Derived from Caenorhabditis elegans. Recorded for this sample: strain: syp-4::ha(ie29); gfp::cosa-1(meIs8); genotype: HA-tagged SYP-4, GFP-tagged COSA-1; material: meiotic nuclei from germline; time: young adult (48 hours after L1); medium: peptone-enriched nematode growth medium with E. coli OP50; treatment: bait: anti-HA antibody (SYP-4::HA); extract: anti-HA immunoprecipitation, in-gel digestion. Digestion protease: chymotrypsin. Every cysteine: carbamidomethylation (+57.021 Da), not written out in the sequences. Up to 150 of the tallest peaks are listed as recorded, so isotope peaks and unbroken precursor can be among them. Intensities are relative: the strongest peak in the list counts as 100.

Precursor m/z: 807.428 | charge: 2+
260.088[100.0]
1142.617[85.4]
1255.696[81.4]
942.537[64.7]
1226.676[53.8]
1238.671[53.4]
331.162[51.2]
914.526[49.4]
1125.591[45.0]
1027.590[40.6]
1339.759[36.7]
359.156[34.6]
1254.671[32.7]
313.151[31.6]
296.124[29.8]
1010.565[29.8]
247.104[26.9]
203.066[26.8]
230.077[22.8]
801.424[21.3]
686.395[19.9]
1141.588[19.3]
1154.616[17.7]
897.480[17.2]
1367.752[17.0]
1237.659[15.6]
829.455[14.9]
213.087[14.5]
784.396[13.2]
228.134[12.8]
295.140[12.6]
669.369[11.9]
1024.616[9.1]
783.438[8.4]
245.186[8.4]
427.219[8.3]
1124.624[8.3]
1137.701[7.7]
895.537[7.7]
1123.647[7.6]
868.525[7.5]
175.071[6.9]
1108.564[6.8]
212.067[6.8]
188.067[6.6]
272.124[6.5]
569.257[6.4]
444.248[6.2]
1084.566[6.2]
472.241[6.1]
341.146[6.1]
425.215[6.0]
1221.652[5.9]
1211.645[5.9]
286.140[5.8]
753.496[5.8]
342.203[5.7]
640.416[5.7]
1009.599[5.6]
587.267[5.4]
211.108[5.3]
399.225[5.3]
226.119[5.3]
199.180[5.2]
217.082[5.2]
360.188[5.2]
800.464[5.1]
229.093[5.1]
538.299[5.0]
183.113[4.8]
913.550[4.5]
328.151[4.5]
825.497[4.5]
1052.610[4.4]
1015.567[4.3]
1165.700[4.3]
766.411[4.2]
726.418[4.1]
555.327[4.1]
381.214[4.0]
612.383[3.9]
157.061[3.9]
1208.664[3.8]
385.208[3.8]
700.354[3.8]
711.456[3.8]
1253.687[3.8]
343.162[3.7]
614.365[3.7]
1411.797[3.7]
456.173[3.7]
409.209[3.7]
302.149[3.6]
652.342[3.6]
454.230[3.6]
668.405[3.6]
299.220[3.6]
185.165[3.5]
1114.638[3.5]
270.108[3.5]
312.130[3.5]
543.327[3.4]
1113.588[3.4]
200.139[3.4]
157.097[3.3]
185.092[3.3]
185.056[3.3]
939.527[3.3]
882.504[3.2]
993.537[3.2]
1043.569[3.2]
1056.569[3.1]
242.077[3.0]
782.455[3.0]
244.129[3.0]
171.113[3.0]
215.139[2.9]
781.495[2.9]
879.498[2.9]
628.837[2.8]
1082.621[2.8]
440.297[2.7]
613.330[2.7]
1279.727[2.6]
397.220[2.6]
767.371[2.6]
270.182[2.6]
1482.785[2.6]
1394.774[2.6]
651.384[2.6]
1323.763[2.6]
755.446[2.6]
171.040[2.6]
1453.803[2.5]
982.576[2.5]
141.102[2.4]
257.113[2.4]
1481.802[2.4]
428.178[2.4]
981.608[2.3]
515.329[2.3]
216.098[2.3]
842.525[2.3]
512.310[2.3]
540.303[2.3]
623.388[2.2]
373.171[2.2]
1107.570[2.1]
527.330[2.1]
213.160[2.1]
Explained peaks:
- 247.10: y2 +NN
- 360.19: y3 +I
- 686.40: y6 +RGI
- 801.42: y7 +D
- 1027.59: y9 +LI
- 1142.62: y10 +D
- 1255.70: y11 +I
- 1411.80: y13 +GV
- 203.07: b2 +SD
- 260.09: b3 +G
- 359.16: b4 +V
- 472.24: b5 +I
- 587.27: b6 +D
- 700.35: b7 +L
- 1084.57: b10 +IDR
- 1141.59: b11 +G
- 1254.67: b12 +I
- 1367.75: b13 +I
- 1481.80: b14 +N
- 229.09: y2-H2O
- 230.08: y2-NH3
- 343.16: y3-NH3
- 669.37: y6-NH3
- 784.40: y7-NH3
- 897.48: y8-NH3
- 1010.57: y9-NH3
- 1125.59: y10-NH3
- 1238.67: y11-NH3
- 1394.77: y13-NH3
- 185.06: b2-H2O
- 242.08: b3-H2O
- 341.15: b4-H2O
- 454.23: b5-H2O
- 569.26: b6-H2O
- 175.07: a2
- 331.16: a4
- 444.25: a5
- 1056.57: a10
- 1113.59: a11
- 1226.68: a12
- 1339.76: a13
- 1453.80: a14
- 157.10: internal-GV
- 171.11: internal-GI
- 185.17: internal-VI-CO
- 200.14: internal-IN-CO
- 213.16: internal-VI
- 228.13: internal-IN
- 270.18: internal-GVI
- 272.12: internal-DGV
- 342.20: internal-IDL
- 385.21: internal-DGVI
- 440.30: internal-RGII
Rank 1: SDGVIDLIDRGIINN (very strong, 99%)
Modified residues: none
Molecular formula: C68H116N20O25
Monoisotopic mass: 1612.8420 Da
Bond coverage: 13 of 14
Protein: Acetyl-CoA hydrolase (CELE_ZK1320.9, Q09657)
Cleavage: one end was not made by the enzyme
Stretches of unproven order: S1-D2